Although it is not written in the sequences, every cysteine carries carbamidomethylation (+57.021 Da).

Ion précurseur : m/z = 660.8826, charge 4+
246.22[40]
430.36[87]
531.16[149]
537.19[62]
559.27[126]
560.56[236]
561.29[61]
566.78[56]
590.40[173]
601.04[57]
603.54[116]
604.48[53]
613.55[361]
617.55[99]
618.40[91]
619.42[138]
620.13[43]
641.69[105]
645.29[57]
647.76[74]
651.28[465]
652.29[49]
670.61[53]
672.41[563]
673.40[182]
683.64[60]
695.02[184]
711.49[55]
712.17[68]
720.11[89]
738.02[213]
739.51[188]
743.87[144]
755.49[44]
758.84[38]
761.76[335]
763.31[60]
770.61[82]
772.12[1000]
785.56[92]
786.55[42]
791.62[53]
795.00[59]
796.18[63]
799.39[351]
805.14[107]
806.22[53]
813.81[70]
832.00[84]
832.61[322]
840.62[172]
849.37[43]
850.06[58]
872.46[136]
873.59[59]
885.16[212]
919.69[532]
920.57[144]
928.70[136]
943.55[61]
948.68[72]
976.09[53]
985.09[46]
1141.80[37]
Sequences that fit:
1) VIHLLNDQHLGVVTSAASLIEALVK, probability 0.99
Modifications: none
Elemental formula: C119H202N32O35
Mass error: +0.1 ppm
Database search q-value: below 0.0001
Neutral mass: 2639.501 Da
Residues the ladder does not order: V1-V12, V24-K25
What each peak is: 246.22: y2; 430.36: y4; 559.27: y5; 672.41: y6; 785.56: y7; 872.46: y8; 943.55: y9; 670.61: b12^2; 720.11: b13^2; 770.61: b14^2; 813.81: b15^2; 849.37: b16^2; 885.16: b17^2; 590.40: b17^3; 928.70: b18^2; 619.42: b18^3; 985.09: b19^2; 695.02: b20^3; 738.02: b21^3; 1141.80: b22^2; 799.39: b23^3; 840.62: b16-H2O^2; 919.69: b18-H2O^2; 651.28: y13^2 or y19^3; 761.76: b22^3 or b14-H2O^2; 805.14: b15-H2O^2 or b7; 673.40: y6 iso1; 786.55: y7 iso1; 873.59: y8 iso1

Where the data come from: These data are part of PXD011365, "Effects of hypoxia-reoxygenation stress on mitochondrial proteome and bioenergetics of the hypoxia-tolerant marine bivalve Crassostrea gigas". Biological source: Magallana gigas. Proteins were proteolysed with trypsin. MS2 resolution: low (0.5 m/z tolerance).